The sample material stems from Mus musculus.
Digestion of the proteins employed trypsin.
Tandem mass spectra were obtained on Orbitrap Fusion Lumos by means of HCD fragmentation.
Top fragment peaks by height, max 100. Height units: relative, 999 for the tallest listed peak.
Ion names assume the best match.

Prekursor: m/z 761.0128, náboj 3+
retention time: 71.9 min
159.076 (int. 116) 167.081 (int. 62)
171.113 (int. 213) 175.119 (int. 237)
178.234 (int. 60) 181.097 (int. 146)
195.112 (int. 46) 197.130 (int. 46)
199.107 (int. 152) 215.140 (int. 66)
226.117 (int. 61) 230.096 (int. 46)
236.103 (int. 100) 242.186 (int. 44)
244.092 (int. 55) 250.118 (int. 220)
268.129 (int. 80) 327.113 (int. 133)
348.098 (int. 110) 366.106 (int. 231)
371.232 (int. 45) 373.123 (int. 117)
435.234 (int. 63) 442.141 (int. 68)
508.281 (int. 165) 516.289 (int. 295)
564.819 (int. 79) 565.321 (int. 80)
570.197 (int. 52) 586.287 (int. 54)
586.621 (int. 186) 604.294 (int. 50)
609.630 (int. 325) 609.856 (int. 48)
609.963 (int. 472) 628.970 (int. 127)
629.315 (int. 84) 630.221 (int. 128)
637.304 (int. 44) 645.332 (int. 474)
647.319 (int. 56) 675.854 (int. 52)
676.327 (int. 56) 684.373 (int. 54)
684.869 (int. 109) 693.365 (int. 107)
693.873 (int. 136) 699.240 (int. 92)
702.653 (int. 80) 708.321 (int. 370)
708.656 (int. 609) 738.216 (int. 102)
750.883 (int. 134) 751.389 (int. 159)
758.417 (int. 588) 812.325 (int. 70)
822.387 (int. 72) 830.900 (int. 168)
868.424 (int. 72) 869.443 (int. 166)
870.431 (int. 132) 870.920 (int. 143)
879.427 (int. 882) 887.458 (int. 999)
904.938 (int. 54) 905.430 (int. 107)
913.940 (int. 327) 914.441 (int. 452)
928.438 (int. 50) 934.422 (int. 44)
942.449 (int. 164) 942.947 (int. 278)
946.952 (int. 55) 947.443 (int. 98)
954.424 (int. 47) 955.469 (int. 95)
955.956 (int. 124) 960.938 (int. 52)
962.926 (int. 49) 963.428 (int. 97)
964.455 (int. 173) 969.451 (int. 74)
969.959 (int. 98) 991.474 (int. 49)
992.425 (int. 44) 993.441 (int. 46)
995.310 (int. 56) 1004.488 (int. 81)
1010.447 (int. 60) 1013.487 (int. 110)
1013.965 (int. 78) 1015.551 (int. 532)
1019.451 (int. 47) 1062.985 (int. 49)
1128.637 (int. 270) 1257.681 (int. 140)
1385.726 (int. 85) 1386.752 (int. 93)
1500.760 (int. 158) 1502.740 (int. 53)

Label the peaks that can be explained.
159.076 = b2, 171.113 = int PT-CO, 175.119 = y1, 181.097 = int PT-H2O, 199.107 = int PT, 242.186 = int LK, 244.092 = int DQ, 348.098 = int PTS(+79.97)-H2O, 366.106 = int PTS(+79.97), 508.281 = y8²⁺, 516.289 = y4, 564.819 = y9²⁺, 565.321 = y9²⁺ iso1, 630.221 = int PC(+57.02)DQE, 645.332 = y5, 684.373 = y11-H2O²⁺, 693.365 = y11²⁺, 693.873 = y11²⁺ iso1, 708.321 = y17³⁺, 708.656 = y17³⁺ iso1, 738.216 = int PTS(+79.97)PC(+57.02)D, 750.883 = y12²⁺, 751.389 = y12²⁺ iso1, 758.417 = y6, 822.387 = y13-NH3²⁺, 830.900 = y13²⁺, 869.443 = y7-H2O, 870.431 = y7-NH3, 870.920 = y14-NH3²⁺, 879.427 = y14²⁺, 887.458 = y7, 913.940 = y15-H3PO4²⁺, 914.441 = y15-H3PO4²⁺ iso1, 954.424 = y15-NH3²⁺, 962.926 = y15²⁺, 963.428 = y15²⁺ iso1, 964.455 = y16-H3PO4²⁺, 1015.551 = y8, 1128.637 = y9, 1257.681 = y10, 1385.726 = y11, 1500.760 = y12

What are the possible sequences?
SAPTS(+79.97)PC(+57.02)DQELKELENNIR
Posterior probability: 99%